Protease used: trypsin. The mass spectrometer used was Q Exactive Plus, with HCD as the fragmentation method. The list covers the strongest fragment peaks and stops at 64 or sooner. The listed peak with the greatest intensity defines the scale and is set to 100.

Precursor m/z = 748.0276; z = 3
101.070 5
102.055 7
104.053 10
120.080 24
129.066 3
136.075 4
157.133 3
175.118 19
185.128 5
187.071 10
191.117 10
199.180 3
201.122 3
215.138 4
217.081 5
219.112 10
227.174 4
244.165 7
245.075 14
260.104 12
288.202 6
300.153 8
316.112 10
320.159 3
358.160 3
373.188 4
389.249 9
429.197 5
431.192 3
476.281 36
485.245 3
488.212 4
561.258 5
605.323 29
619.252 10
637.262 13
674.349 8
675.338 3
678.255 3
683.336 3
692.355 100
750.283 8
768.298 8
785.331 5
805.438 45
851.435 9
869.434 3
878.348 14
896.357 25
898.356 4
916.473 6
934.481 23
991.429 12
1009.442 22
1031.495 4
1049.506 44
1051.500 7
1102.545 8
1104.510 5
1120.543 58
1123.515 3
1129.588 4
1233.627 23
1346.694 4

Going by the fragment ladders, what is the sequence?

Given a precursor m/z of 748.0276 and a charge of 3+, the neutral mass equals 2241.061 Da.

y ladder (C-terminus first), start = water + proton (19.018):
y1 175.118: +156.100 = R
y2 288.202: +113.084 = L/I
y3 389.249: +101.047 = T
y4 476.281: +87.032 = S
y5 605.323: +129.042 = E
y6 692.355: +87.032 = S
y7 805.438: +113.083 = L/I
y8 934.481: +129.043 = E
y9 1049.506: +115.025 = D
y10 1120.543: +71.037 = A
y11 1233.627: +113.084 = L/I
Subtract the last y ion from the whole peptide (MH+): 1008.44 = a gap, left open

b ladder from the N-terminus, baseline proton = 1.007:
b2 219.112: +218.105 = a gap that could be A + F
b3 320.159: +101.047 = T
b? 637.262: +317.103 = a gap that could be M + W
b? 768.298: +131.036 = M
b? 896.357: +128.059 = Q
b? 1009.442: +113.085 = L/I

Partial sequence: [218.105 Da]T[317.103 Da]MQLLADELSESTLR. Leu and Ile weigh the same, so both are written L.

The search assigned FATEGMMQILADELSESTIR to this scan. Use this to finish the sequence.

FA accounts for the 218.105 gap (calc. 218.106).
EGM accounts for the 317.103 gap (calc. 317.105).
Calculated mass 2241.066 Da; observed 2241.061 Da.

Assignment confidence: 0.99
Peak annotations: Q immonium at 101.070 | E immonium at 102.055 | M immonium at 104.053 | F immonium at 120.080 | internal LA-CO at 157.133 | y1 at 175.118 | internal LA at 185.128 | internal EG at 187.071 | a2 at 191.117 | internal IL-CO at 199.180 | internal LS at 201.122 | internal TI at 215.138 | internal SE at 217.081 | b2 at 219.112 | internal IL at 227.174 | internal DE at 245.075 | internal MQ at 260.104 | y2 at 288.202 | internal LAD at 300.153 | internal ADE at 316.112 | b3 at 320.159 | internal DEL at 358.160 | internal MQI at 373.188 | y3 at 389.249 | internal LADE at 429.197 | b4-H2O at 431.192 | y4 at 476.281 | b5-H2O at 488.212 | y5 at 605.323 | b6-H2O at 619.252 | b6 at 637.262 | y6-H2O at 674.349 | y6 at 692.355 | b7 at 768.298 | y7 at 805.438 | b8-H2O at 878.348 | b8 at 896.357 | y8-H2O at 916.473 | y8 at 934.481 | b9-H2O at 991.429 | b9 at 1009.442 | y9-H2O at 1031.495 | y9 at 1049.506 | b10-H2O at 1104.510 | y10 at 1120.543 | y11 at 1233.627